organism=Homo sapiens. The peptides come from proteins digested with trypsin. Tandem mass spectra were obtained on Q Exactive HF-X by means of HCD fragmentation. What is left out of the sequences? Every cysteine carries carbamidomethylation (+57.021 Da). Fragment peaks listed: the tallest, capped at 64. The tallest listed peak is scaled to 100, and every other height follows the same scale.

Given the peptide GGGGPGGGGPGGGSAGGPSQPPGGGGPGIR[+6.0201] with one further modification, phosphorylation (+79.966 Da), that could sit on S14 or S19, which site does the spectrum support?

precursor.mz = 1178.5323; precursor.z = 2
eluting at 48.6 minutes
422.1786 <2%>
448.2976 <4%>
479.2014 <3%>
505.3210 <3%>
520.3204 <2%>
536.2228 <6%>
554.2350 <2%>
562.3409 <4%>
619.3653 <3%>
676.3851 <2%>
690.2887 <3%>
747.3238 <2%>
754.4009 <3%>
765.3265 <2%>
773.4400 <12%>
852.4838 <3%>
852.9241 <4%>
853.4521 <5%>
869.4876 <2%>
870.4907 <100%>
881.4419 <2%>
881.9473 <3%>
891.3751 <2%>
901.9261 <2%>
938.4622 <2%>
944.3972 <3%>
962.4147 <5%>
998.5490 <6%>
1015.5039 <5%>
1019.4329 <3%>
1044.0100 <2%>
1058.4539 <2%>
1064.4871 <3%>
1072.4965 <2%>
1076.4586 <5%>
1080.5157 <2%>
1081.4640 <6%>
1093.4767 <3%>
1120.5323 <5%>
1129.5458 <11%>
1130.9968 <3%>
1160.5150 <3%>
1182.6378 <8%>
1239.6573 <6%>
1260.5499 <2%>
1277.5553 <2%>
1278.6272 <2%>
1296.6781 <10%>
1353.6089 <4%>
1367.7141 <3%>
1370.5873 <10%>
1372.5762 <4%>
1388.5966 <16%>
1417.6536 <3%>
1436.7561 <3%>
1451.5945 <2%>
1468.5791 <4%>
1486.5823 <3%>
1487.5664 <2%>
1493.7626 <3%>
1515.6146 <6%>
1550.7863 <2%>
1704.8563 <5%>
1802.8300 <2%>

The site of modification is S14; the peptide is GGGGPGGGGPGGGS[+79.9663]AGGPSQPPGGGGPGIR[+6.0201]. Looking at y13 at 1182.6378, y14 at 1239.6573 and y15 at 1296.6781, the match is with S14, not with S19.

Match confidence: 0.99
Ion assignments: 422.1786 b7-H2O; 448.2976 y4; 479.2014 b8-H2O; 505.3210 y5; 536.2228 b9-H2O; 554.2350 b9; 562.3409 y6; 619.3653 y7; 676.3851 y8; 690.2887 b11-H2O; 747.3238 b12-H2O; 765.3265 b12; 773.4400 y9; 852.9241 y21-H3PO4(2+); 870.4907 y10; 881.4419 y22-H3PO4(2+); 881.9473 y22-H3PO4(2+) M+1; 891.3751 b14-H3PO4; 901.9261 y21(2+); 938.4622 y24-H3PO4(2+); 962.4147 b15-H3PO4; 998.5490 y11; 1015.5039 y26-H3PO4(2+); 1019.4329 b16-H3PO4; 1044.0100 y27-H3PO4(2+); 1064.4871 y26(2+); 1076.4586 b17-H3PO4; 1129.5458 prec-H3PO4(2+); 1182.6378 y13; 1239.6573 y14; 1260.5499 b19-H3PO4; 1296.6781 y15; 1367.7141 y16; 1388.5966 b20-H3PO4; 1468.5791 b20-H2O; 1486.5823 b20; 1493.7626 y18-H3PO4; 1550.7863 y19-H3PO4; 1704.8563 y21-H3PO4; 1802.8300 y21